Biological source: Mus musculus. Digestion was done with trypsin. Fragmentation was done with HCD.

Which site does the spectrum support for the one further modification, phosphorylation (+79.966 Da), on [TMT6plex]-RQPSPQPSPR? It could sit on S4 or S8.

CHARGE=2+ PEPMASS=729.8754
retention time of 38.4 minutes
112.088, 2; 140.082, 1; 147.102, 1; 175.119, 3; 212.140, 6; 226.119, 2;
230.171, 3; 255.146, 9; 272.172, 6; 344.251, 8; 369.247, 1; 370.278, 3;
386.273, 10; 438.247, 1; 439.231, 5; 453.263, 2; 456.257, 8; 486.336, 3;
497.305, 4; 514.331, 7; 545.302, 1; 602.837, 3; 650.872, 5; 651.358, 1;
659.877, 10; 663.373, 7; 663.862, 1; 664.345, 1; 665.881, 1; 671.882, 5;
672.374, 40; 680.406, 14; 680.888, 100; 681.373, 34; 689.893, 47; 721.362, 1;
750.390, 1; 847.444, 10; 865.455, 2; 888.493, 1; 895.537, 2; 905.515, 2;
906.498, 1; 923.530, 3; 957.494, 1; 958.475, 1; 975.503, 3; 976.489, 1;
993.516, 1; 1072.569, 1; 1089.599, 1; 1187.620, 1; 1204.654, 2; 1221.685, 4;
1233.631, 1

What is seen for y4 at 456.257 and y6 at 681.373 fits S4 and does not fit S8. The modified site is S4, giving [TMT6plex]-RQPS[Phospho]PQPSPR.

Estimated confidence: 99%
Peak labels:
175.12,y1
272.17,y2
456.26,y4
681.37,y6
386.27,b1
514.33,b2
255.15,y2-NH3
438.25,y4-H2O
439.23,y4-NH3
664.35,y6-NH3
750.39,y7-H3PO4
847.44,y8-H3PO4
975.50,y9-H3PO4
497.31,b2-NH3
680.41,b4-H3PO4
905.52,b6-H3PO4
453.26,b6-H3PO4^2
1089.60,b8-H3PO4
545.30,b8-H3PO4^2
486.34,a2
680.89,precursor-H3PO4^2
721.36,precursor-NH3^2
226.12,internal QP
112.09,R-NH3 immonium
230.17,intact tag